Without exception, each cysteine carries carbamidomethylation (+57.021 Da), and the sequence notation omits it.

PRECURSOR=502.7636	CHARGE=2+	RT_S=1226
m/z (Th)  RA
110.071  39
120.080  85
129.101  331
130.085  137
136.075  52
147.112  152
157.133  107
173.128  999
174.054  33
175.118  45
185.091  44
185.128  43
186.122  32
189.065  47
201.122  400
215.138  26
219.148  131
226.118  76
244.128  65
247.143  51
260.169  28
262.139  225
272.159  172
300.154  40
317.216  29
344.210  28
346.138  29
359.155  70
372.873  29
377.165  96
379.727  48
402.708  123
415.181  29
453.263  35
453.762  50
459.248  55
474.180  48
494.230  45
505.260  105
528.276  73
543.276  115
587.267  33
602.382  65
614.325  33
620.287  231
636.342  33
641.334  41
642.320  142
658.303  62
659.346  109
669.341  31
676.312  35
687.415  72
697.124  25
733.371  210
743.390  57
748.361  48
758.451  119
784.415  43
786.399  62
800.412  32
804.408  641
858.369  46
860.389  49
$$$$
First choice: SLAIDKDDK, 99%
Mods: none
Monoisotopic mass: 1003.5186 Da
Cleavages seen: 8 of 8
Taxon: Flavobacterium johnsoniae
Matched peaks:
m/z 129.101: y1-H2O
m/z 130.085: y1-NH3
m/z 147.112: y1
m/z 157.133: internal-LA-CO
m/z 173.128: a2
m/z 185.128: internal-LA
m/z 201.122: b2
m/z 244.128: y2-H2O
m/z 262.139: y2
m/z 272.159: b3
m/z 300.154: internal-AID
m/z 359.155: y3-H2O
m/z 377.165: y3
m/z 402.708: y7++
m/z 459.248: y8++
m/z 474.180: internal-DKDD
m/z 505.260: y4
m/z 620.287: y5
m/z 733.371: y6
m/z 743.390: b7
m/z 786.399: y7-H2O
m/z 804.408: y7

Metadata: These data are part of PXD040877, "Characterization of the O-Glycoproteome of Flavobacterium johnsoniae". Species: Flavobacterium johnsoniae UW101. Conditions of this sample: strain: UW101; material: soluble fraction; extract: SDS-PAGE gel bands, trypsin digest. Peptides were produced with trypsin as the protease. Instrument used: Orbitrap Fusion Lumos.